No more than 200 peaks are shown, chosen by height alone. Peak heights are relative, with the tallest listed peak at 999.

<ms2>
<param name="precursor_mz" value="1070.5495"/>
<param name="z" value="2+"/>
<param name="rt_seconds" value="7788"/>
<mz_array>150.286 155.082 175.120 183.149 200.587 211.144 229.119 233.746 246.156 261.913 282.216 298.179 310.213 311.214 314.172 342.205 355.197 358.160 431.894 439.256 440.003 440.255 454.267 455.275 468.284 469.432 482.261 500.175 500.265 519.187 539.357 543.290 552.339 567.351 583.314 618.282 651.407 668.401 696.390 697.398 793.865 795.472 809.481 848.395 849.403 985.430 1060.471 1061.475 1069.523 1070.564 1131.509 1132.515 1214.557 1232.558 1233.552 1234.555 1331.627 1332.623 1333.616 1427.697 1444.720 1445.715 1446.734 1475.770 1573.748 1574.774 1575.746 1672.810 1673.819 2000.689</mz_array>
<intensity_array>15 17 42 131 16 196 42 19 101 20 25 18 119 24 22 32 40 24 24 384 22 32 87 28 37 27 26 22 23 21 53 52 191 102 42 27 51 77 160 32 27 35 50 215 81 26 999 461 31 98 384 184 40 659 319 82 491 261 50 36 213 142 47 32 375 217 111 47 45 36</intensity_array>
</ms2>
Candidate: SGIPLVEIVTAPDMSSPAEAR [99%]
Calculated monoisotopic mass: 2139.0882 Da; Cleavages seen: 12 of 20; Order not shown by the fragments: S1-P4, P12-D13, M14-S16, P17-E19
Ions assigned: 175.120 y1; 183.149 internal IP-CO; 211.144 internal IP; 229.119 internal VE; 246.156 y2; 310.213 internal PLV; 311.214 internal PLV isotope; 342.205 internal LVE; 355.197 b4; 439.256 internal PLVE; 468.284 b5; 539.357 a6; 543.290 y5; 552.339 internal PLVEI; 567.351 b6; 651.407 internal PLVEIV; 668.401 a7; 696.390 b7; 697.398 b7 isotope; 809.481 b8; 848.395 y8; 849.403 y8 isotope; 1060.471 y10; 1061.475 y10 isotope; 1131.509 y11; 1132.515 y11 isotope; 1214.557 y12-H2O; 1232.558 y12; 1233.552 y12 isotope; 1234.555 y12 2nd isotope; 1331.627 y13; 1332.623 y13 isotope; 1333.616 y13 2nd isotope; 1427.697 y14-NH3; 1444.720 y14; 1445.715 y14 isotope; 1573.748 y15; 1672.810 y16; 1673.819 y16 isotope

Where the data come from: Recorded for this sample: organism: Methanomassiliicoccus luminyensis; strain: DSM 25720; material: cells; extract: whole cell extract; time: 10 days growth. enzyme=trypsin. Acquisition: HCD on Q Exactive.